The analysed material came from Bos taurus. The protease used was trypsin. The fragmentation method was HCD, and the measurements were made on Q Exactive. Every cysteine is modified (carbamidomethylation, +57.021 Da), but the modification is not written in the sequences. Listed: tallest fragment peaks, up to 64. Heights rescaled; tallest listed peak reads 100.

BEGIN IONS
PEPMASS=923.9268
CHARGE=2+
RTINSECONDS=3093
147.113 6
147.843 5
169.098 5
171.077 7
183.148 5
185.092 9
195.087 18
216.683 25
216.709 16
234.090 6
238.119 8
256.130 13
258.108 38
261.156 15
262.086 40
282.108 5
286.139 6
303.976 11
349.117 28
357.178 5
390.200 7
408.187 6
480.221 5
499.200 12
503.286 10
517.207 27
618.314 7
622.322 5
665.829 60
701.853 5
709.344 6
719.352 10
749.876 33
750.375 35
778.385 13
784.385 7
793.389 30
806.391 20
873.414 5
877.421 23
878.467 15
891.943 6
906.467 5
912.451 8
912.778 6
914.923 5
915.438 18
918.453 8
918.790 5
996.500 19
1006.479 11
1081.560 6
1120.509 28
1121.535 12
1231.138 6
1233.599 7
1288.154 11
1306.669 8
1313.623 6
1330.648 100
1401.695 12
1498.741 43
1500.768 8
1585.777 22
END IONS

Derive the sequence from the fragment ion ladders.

The precursor m/z of 923.9268 at charge 2+ translates to a neutral mass of 1845.839 Da.

y ladder from the C-terminus, baseline water + proton = 19.018:
y1 147.113: +128.095 = K
y2 261.156: +114.043 = N
y3 390.200: +129.044 = E
y4 503.286: +113.086 = L/I
y5 618.314: +115.028 = D
y6 719.352: +101.038 = T
y7 806.391: +87.039 = S
y8 877.421: +71.030 = A
y9 1006.479: +129.058 = E
y10 1120.509: +114.030 = N
y11 1233.599: +113.090 = L/I
y12 1330.648: +97.049 = P
y13 1401.695: +71.047 = A
y14 1498.741: +97.046 = P
y15 1585.777: +87.036 = S
How far from the last y ion to MH+? 261.07 = tentatively C(+57.02) + T, or M(+15.99) + N, order unknown

b series (read from the N-terminus; start 1.007, a proton):
b2 262.086: +261.079 = tentatively C(+57.02) + T, or M(+15.99) + N, order unknown
b3 349.117: +87.031 = S
b5 517.207: +168.090 = tentatively A + P, order unknown

Result: {261.079}SPAPLNEASTDLENK, incomplete where a mass is shown. I and L are not distinguished.

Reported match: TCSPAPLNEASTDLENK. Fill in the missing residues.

TC[Carbamidomethyl] accounts for the 261.079 gap (calc. 261.078).
Calculated mass 1845.841 Da; observed 1845.839 Da.

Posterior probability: 99%
Identified fragments:
y1+: 147.113
internal PA: 169.098
internal SP: 185.092
a2+: 234.090
internal SPA-H2O: 238.119
internal SPA: 256.130
y2+: 261.156
b2+: 262.086
b3+: 349.117
internal LNE: 357.178
y3+: 390.200
b5-H2O+: 499.200
y4+: 503.286
b5+: 517.207
y5+: 618.314
internal PAPLNE: 622.322
y12++: 665.829
b7-H2O+: 709.344
y6+: 719.352
y14++: 749.876
y14++ M+1: 750.375
y15-H2O++: 784.385
y15++: 793.389
y7+: 806.391
y16++: 873.414
y8+: 877.421
parent-H2O++: 914.923
y9+: 1006.479
y10+: 1120.509
y11+: 1233.599
y12-NH3+: 1313.623
y12+: 1330.648
y13+: 1401.695
y14+: 1498.741
y15+: 1585.777